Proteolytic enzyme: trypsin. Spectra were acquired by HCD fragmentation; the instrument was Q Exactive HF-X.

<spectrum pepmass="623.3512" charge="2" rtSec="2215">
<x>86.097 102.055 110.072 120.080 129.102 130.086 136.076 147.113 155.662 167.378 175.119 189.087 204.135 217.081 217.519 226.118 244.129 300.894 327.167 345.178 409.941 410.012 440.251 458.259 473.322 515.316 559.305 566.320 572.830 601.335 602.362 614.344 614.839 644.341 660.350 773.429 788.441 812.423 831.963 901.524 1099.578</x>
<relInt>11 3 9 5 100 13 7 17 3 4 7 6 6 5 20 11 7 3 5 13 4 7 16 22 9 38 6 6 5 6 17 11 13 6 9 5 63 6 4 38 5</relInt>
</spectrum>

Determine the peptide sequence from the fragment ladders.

In neutral form, the 2+ precursor at m/z 623.3512 has a mass of 1244.688 Da.

Reading the y ions from the C-terminus, with water plus a proton (19.018) as the start:
y1 147.113: +128.095 = K
y2 204.135: +57.022 = G
y4 473.322: +269.187 = a gap that may be L/I + R (this step gives no order)
y5 602.362: +129.040 = E
y6 788.441: +186.079 = W
y7 901.524: +113.083 = L/I
Difference between MH+ and the last y ion: 344.17 = residues left unassigned

b ions, from the N-terminus, starting at a proton (1.007):
b2 217.081: +216.074 = a gap that may be C + L/I, or D + T, or E + S (this step gives no order)
b3 345.178: +128.097 = K
b4 458.259: +113.081 = L/I
b5 644.341: +186.082 = W
b ion 1099.578: +455.237 = residues left unassigned
Step from the last b ion to MH+ less water: 128.11 = K

Result: [216.074 Da]KLWE[269.187 Da]GK, incomplete where a mass is shown. Leu and Ile weigh the same, so both are written L.

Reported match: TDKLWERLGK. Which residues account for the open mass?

Gap 216.074 -> TD (216.075)
Gap 269.187 -> RL (269.185)
Calculated mass 1244.688 Da; observed 1244.688 Da.

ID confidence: high, 99%
Marked peaks:
- 147.113: y1
- 204.135: y2
- 473.322: y4
- 602.362: y5
- 788.441: y6
- 901.524: y7
- 515.316: y8^2+
- 572.830: y9^2+
- 217.081: b2
- 345.178: b3
- 458.259: b4
- 644.341: b5
- 1099.578: b9
- 129.102: y1-H2O
- 130.086: y1-NH3
- 327.167: b3-H2O
- 440.251: b4-H2O
- 189.087: a2
- 614.344: parent-H2O^2+
- 614.839: parent-NH3^2+
- 244.129: int DK
- 86.097: L/I immonium
- 102.055: E immonium